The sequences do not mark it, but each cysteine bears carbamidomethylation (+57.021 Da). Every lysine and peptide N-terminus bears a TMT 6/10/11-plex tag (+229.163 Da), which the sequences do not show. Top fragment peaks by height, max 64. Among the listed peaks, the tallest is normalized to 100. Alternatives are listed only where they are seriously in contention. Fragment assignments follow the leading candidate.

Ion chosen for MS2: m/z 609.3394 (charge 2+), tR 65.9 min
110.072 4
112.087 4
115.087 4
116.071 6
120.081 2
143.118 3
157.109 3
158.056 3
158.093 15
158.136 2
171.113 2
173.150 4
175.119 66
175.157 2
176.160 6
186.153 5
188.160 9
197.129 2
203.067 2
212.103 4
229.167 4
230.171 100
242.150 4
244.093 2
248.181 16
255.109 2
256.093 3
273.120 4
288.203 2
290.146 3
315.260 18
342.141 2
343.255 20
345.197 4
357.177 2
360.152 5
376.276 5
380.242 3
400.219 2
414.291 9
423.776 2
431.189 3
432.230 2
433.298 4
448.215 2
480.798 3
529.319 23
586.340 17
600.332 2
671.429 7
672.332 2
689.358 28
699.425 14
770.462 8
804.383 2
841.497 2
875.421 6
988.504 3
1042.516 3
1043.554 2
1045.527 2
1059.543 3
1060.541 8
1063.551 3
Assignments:
y1: 175.119
y2: 290.146
y7: 689.358
y8: 804.383
y9: 875.421
b1: 343.255
b2: 414.291
b3: 529.319
b4: 586.340
b5: 699.425
b9: 1043.554
y1-H2O: 157.109
y1-NH3: 158.093
y2-NH3: 273.120
y7-NH3: 672.332
a1: 315.260
a5: 671.429
p-H2O^2: 600.332
int. GL-CO: 143.118
int. GL: 171.113
int. ADG: 244.093
int. ADGL: 357.177
immonium R-NH3: 112.087
whole tag: 230.171
Sequences that fit:
#1 IADGLSAADR | 60%

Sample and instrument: Digestion was done with trypsin. Spectra were recorded on Q Exactive HF using HCD fragmentation.